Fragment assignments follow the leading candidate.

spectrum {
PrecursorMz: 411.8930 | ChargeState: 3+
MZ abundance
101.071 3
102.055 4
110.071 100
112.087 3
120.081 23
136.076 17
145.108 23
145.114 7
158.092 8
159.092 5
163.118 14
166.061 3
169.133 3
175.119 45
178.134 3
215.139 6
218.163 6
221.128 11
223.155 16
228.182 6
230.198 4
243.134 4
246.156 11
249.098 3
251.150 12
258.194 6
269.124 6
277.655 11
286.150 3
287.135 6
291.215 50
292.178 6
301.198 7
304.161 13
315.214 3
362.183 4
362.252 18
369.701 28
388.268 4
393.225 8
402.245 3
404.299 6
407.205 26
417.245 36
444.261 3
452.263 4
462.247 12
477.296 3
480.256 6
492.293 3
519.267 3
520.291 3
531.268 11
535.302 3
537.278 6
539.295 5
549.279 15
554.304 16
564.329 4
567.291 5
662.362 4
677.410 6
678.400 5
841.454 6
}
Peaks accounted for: immonium E (102.055); immonium H (110.071); immonium R-NH3 (112.087); immonium F (120.081); tag ion (145.108); y1-NH3 (158.092); y1 (175.119); internal IE-CO (215.139); a1 (218.163); internal LH-CO (223.155); internal IE (243.134); b1 (246.156); internal LH (251.150); y4^2+ (277.655); y2-H2O (286.150); y2-NH3 (287.135); y2 (304.161); b2 (393.225); y3 (417.245); a3 (452.263); b3-H2O (462.247); b3 (480.256); y4-NH3 (537.278); a4 (539.295); b4-H2O (549.279); y4 (554.304); b4 (567.291); b5-H2O (662.362); y7 (841.454)
Rank 1: (+144.10)-TFSSLHIER
Match probability: 0.99
Mods: an iTRAQ 4-plex tag on the N-terminus
Formula: C52[13C]3H88N15[15N]O16
Monoisotopic mass: 1232.6635 Da
Matched intensity: 59%
Bond coverage: 8 of 8
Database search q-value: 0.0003
Source protein: Dolichyl-phosphate beta-glucosyltransferase (Alg5, Q9DB25)
Neutral mass: 1232.657 Da
Residues the ladder does not order: none

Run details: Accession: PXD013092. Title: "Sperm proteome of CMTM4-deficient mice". Sample: Mus musculus. Sample conditions: material: sperm; itraq mix: Cmtm4 knockout and wild type. Proteins were cut into peptides with trypsin. Tandem mass spectra were obtained on Q Exactive.